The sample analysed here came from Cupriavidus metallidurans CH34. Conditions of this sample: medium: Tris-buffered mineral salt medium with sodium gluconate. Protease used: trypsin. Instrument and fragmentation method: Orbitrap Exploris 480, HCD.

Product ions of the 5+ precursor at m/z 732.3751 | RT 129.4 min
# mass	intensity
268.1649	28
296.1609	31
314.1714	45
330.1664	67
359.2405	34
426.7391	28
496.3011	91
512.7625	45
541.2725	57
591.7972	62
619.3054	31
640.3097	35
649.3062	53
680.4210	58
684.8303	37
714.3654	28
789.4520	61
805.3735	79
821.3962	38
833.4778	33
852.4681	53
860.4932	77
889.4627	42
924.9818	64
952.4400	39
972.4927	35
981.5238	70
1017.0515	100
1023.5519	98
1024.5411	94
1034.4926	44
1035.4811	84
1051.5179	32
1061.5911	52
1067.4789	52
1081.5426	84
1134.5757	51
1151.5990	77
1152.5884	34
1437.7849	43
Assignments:
- b20++, 1017.0515
- y4, 496.3011
- y11, 1081.5426
- b19++, 981.5238
- b18++, 924.9818
- y12++, 591.7972
- y6, 680.4210
- y11++, 541.2725
- y8, 852.4681
- y13++, 649.3062
- b10, 1061.5911
- b3, 314.1714
- y10++, 512.7625
- b14, 1437.7849
- b17++, 889.4627
- y14++, 684.8303
- y13-H2O++, 640.3097
- y3, 359.2405
- b8, 833.4778
- b3-H2O, 296.1609
- y8++, 426.7391
Suggested sequence: AELIVAHVLDPAAHPDQALAWAADTGGDGDALHIAR
Confidence in the match: fairly confident
Mods: none
Elemental formula: C161H249N47O51
Matched intensity: 52%
Bonds covered: 17 of 35
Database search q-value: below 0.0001
Observed mass: 3656.839 Da
Order not shown by the fragments: A1-L3, I4-V8, L9-D10, P11-H14, P15-Q17, W21-A22, G27-D28, G29-D30, A31-L32, I34-R36